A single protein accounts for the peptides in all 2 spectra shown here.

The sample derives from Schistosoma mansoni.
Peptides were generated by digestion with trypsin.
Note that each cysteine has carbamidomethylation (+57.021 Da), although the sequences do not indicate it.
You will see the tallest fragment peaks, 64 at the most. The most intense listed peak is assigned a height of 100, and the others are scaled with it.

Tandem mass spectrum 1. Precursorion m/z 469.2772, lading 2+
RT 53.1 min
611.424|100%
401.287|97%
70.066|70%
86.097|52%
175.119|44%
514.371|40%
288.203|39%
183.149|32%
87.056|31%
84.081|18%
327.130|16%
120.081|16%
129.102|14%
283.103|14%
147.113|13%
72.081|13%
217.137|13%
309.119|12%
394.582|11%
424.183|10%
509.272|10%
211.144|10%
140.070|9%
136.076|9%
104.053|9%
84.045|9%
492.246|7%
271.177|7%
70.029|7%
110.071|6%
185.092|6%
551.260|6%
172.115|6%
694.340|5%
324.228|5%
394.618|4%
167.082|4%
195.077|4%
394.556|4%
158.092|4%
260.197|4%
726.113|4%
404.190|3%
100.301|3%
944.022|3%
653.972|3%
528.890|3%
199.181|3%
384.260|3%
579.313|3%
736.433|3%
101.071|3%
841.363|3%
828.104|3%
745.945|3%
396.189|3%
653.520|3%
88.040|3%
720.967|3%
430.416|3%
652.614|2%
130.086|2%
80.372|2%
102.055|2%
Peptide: [Gln->pyro-Glu]-QTNPILIR
Probability correct: 0.99
Other possibilities: none
Interpreted peaks: y5 611.42 | y3 401.29 | Imm-P 70.07 | Imm-L/I 86.10 | y1 175.12 | y4 514.37 | y2 288.20 | int. PI-28 183.15 | Imm-N 87.06 | b3 327.13 | b3-18 309.12 | b4 424.18 | int. PI 211.14 | a1 84.05 | y2-17 271.18 | a2 185.09 | int. PIL 324.23 | b2-18 195.08 | y1-17 158.09 | y3-17 384.26 | Imm-Q 101.07 | a4 396.19

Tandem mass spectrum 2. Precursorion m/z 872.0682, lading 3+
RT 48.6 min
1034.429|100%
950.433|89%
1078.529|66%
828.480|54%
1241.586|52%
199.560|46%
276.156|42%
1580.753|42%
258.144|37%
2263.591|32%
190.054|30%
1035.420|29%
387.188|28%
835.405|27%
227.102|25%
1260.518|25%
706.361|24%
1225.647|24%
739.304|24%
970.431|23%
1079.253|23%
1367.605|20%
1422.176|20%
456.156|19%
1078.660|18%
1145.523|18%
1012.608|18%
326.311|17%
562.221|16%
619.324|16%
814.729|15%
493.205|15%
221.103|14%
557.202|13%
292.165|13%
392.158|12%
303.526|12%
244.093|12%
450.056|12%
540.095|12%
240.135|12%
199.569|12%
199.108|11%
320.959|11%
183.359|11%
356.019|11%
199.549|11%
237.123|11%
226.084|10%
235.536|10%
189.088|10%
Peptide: [Acetyl]-M[Oxidation]EHTSINYPEIYKDESTIEEK
Probability correct: 0.99
Other possibilities: none
Interpreted peaks: b8 1034.43 | y8 950.43 | y9 1078.53 | y10 1241.59 | y2 276.16 | y13 1580.75 | y2-18 258.14 | b1 190.05 | y3-18 387.19 | y7 835.41 | int. PE 227.10 | b10 1260.52 | y6 706.36 | b6-18 739.30 | b8-64 970.43 | b3 456.16 | y5 619.32 | b4-64 493.21 | b4 557.20 | int. YK 292.17 | b3-64 392.16 | int. PE-28 199.11 | int. TS 189.09

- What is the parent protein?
  Prolyl endopeptidase (W8GKU3).

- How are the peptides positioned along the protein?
  MEHTSINYPEIYKDESTIEEK (1-21), QTNPILIR (668-675).

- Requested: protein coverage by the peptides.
  The peptides include 29 of the 712 residues of the protein (4%).